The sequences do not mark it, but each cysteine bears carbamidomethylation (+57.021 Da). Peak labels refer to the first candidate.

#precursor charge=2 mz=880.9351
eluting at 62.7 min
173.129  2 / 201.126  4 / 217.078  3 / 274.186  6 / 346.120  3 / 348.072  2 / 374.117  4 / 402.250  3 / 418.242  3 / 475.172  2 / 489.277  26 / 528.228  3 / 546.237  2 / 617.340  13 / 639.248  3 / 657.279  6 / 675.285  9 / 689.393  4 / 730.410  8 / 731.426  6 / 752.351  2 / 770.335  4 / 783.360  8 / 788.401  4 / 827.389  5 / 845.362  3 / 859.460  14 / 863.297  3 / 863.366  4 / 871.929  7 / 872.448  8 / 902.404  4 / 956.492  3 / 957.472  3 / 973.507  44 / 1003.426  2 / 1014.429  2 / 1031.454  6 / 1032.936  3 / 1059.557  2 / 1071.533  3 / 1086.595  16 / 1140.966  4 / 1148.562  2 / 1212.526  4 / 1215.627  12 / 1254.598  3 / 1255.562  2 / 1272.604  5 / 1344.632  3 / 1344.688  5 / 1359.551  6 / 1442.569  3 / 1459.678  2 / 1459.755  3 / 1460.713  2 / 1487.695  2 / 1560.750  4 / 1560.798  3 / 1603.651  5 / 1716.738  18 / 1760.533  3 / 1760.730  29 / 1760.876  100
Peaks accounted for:
274.19 → y_2+
402.25 → y_3+
489.28 → y_4+
617.34 → y_5+
730.41 → y_6+
859.46 → y_7+
973.51 → y_8+
1086.60 → y_9+
1215.63 → y_10+
1344.69 → y_11+
1459.68 → y_12+
1560.75 → y_13+
201.13 → b_2+
546.24 → b_5+
675.29 → b_6+
902.40 → b_8+
1031.45 → b_9+
1272.60 → b_11+
1487.70 → b_13+
956.49 → y_8-NH3+
528.23 → b_5-H2O+
657.28 → b_6-H2O+
1014.43 → b_9-NH3+
1254.60 → b_11-H2O+
1255.56 → b_11-NH3+
173.13 → a_2+
871.93 → precursor-H2O++
1760.88 → precursor+
374.12 → int DEE
What it could be:
* SLTDEEINELQSQVR, 99%
Modified residues: none
Error: -1.8 ppm
Precursor neutral mass: 1759.856 Da

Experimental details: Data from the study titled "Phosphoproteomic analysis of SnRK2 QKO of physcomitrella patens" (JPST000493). Experimental condition: organism: Physcomitrella patens. Proteolytic enzyme: trypsin. Note that the instrument was TripleTOF 5600.